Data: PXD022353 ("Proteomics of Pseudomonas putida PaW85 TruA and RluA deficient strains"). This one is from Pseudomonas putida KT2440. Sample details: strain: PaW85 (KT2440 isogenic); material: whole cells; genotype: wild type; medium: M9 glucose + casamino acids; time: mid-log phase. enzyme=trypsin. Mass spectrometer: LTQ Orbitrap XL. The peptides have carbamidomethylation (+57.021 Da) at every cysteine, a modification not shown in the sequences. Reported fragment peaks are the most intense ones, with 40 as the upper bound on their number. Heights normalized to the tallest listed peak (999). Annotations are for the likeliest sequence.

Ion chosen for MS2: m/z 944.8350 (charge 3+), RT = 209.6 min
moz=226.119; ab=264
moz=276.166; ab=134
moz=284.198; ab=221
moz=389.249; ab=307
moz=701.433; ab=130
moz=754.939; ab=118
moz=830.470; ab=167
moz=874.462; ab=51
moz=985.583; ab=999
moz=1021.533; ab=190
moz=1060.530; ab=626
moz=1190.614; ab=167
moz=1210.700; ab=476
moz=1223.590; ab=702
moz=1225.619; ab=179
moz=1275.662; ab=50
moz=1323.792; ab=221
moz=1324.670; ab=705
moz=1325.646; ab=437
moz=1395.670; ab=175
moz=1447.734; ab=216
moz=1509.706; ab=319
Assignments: 276.166 -> y(2), 389.249 -> y(3), 701.433 -> y(6), 830.470 -> y(7), 1060.530 -> y(9), 1223.590 -> y(10), 1395.670 -> y(12), 1509.706 -> y(13), 1225.619 -> y(21)(2+), 1324.670 -> y(23)(2+), 284.198 -> b(3), 985.583 -> b(9), 1210.700 -> b(11), 1323.792 -> b(12), 754.939 -> b(14)(2+), 226.119 -> internal PQ
Best hit: ALVVALRDFPQINATYDDEAQIITR, 99%
Modified residues: none; Elemental formula: C126H202N34O40; Mass error: +0.5 ppm; Matched intensity: 84%; Cleavages seen: 14 of 24; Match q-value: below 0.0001; Precursor neutral mass: 2831.483 Da